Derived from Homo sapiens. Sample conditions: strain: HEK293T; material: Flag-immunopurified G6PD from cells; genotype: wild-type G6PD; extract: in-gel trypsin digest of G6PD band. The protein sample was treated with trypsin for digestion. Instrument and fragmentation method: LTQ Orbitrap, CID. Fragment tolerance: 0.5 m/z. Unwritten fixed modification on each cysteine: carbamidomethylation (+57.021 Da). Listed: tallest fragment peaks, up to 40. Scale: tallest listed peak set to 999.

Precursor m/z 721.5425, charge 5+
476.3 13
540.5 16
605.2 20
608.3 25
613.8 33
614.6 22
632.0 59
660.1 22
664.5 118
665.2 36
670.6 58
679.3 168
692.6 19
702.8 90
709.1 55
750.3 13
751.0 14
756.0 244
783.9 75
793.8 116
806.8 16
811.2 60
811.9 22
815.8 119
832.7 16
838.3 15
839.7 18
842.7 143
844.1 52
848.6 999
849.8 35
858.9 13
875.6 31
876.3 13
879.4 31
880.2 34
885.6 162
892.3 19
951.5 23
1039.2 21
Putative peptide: DVMQNHLLQM(+15.99)LCLVAMEKPASTNSDDVRDEK
Est. probability: 80%
Alternative assignments: DVMQNHLLQMLCLVAM(+15.99)EKPASTNSDDVRDEK [5%]; none of these [15%]
Protein's organism: Homo sapiens
Observed mass: 3602.676 Da
Peak assignments (best match):
- b10²⁺, 613.8
- b11²⁺, 670.6
- y19³⁺, 702.8
- y20³⁺, 756.0
- y21³⁺, 793.8
- y22³⁺, 842.7
- y23³⁺, 885.6
- b8, 951.5